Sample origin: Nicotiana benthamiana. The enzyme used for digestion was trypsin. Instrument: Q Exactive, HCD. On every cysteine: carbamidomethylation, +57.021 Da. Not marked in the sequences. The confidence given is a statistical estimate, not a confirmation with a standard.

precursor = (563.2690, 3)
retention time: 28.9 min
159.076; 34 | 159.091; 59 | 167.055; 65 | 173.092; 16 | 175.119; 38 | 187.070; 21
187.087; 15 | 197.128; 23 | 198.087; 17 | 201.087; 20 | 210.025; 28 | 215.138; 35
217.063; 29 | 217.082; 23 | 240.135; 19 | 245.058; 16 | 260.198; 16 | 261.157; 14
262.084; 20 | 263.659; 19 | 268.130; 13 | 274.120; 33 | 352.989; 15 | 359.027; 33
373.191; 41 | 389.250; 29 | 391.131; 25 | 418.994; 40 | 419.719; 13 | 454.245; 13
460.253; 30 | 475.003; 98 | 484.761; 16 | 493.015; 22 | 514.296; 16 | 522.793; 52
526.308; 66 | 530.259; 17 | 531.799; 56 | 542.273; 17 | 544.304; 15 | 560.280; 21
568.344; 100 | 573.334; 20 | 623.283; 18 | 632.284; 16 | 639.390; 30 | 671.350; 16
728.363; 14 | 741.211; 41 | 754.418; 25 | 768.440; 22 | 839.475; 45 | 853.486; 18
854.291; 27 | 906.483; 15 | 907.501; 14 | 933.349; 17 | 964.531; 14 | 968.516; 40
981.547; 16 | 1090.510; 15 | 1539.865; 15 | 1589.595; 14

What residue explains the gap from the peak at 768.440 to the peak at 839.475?
The gap comes to 71.035. The residue that fits is alanine (A), residue mass 71.037.

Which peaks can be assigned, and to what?
| m/z | ion |
|---|---|
| 175.119 | y1 +R |
| 389.250 | y3 +TL |
| 526.308 | y4 +H |
| 263.659 | y4^2 |
| 639.390 | y5 +I |
| 768.440 | y6 +E |
| 839.475 | y7 +A |
| 968.516 | y8 +E |
| 484.761 | y8^2 |
| 262.084 | b2 +M[Oxidation]N |
| 391.131 | b3 +E |
| 198.087 | b2-CH4SO |
| 245.058 | b2-NH3 |

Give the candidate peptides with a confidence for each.
M[Oxidation]NESEIEAEIHTLR (confident, 99%)